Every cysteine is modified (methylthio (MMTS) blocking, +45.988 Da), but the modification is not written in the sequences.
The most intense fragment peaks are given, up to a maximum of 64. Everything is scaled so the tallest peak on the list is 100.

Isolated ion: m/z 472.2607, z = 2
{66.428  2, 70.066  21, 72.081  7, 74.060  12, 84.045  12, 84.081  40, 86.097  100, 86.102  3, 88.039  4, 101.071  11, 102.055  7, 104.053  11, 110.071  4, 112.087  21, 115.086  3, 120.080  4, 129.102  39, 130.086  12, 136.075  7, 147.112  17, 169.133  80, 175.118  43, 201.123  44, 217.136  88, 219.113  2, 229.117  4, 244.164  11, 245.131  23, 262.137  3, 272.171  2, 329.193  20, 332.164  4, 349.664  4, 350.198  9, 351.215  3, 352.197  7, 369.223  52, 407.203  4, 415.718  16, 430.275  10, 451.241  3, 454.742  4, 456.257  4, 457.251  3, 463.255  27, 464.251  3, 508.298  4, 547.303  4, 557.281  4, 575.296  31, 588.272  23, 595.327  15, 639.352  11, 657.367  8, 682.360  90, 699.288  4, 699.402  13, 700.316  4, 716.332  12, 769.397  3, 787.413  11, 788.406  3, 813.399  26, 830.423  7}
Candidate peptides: {"LMSSRPPR": "almost certain"}
Chemical formula: C39H70N14O11S | Explained intensity: 57% | Bonds covered: 6 of 7 | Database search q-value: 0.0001 | From protein: Multifunctional protein URA2 (URA2, P07259) | Observed mass: 942.507 Da
Annotated peaks: 86.097 (imm. L/I) | 682.360 (y6-NH3) | 217.136 (a2) | 369.223 (y3) | 175.118 (y1) | 575.296 (b5) | 463.255 (p-H2O++) | 813.399 (y7-NH3) | 245.131 (b2) | 112.087 (imm. R-NH3) | 70.066 (imm. P) | 415.718 (y7++) | 595.327 (y5-NH3) | 104.053 (imm. M) | 350.198 (y6++) | 352.197 (y3-NH3) | 830.423 (y7) | 508.298 (y4-NH3) | 547.303 (a5) | 332.164 (b3) | 407.203 (y7-NH3++) | 557.281 (b5-H2O) | 351.215 (y3-H2O) | 769.397 (b7) | 272.171 (y2)

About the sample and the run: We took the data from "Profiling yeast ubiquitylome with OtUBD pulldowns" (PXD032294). Taxonomy: Saccharomyces cerevisiae. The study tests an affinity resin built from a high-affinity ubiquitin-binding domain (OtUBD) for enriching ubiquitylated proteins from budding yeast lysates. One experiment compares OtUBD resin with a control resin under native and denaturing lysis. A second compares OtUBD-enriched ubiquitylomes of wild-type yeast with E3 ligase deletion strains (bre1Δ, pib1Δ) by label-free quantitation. Sample conditions: material: whole cell lysate, affinity pulldown eluate; medium: YPD; time: mid-exponential phase. enzyme=trypsin. Measurements were performed with Q Exactive as the instrument.